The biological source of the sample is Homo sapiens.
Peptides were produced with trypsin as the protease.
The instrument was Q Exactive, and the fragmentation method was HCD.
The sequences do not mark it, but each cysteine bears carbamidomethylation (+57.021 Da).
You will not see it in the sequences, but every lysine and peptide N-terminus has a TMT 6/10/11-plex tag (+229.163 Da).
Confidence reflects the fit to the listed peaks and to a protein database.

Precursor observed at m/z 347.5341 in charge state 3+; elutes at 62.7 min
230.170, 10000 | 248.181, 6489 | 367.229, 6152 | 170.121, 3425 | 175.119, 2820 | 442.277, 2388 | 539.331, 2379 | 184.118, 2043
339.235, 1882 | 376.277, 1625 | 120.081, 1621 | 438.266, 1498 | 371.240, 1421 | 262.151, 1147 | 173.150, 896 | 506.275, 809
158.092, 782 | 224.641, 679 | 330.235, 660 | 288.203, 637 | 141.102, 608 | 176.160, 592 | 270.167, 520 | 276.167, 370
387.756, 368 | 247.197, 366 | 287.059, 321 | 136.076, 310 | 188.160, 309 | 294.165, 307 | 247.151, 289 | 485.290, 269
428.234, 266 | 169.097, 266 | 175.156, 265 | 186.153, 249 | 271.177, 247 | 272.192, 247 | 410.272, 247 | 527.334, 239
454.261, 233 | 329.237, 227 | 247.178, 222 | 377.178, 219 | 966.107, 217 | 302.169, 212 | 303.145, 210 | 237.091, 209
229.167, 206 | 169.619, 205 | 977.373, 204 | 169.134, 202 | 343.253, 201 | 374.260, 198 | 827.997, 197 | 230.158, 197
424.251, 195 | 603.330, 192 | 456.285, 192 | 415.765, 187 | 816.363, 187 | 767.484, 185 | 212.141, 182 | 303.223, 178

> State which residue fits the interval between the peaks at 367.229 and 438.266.
The difference is 71.037, which corresponds to alanine (A), residue mass 71.037.

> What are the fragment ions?
175.12 → y(1) +R
288.20 → y(2) +L
506.28 → y(4) +AM[+15.9949]
603.33 → y(5) +P
302.17 → y(5)^2
367.23 → b(1) +H
184.12 → b(1)^2
438.27 → b(2) +A
158.09 → y(1)-17
271.18 → y(2)-17
371.24 → y(3)-64
442.28 → y(4)-64
539.33 → y(5)-64
270.17 → y(5)-64^2
339.24 → a(1)
410.27 → a(2)
230.17 → intact tag

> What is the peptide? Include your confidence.
1. HAPAM[+15.9949]LR (confidence 0.98)

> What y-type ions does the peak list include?
y1, y2, y4 and y5.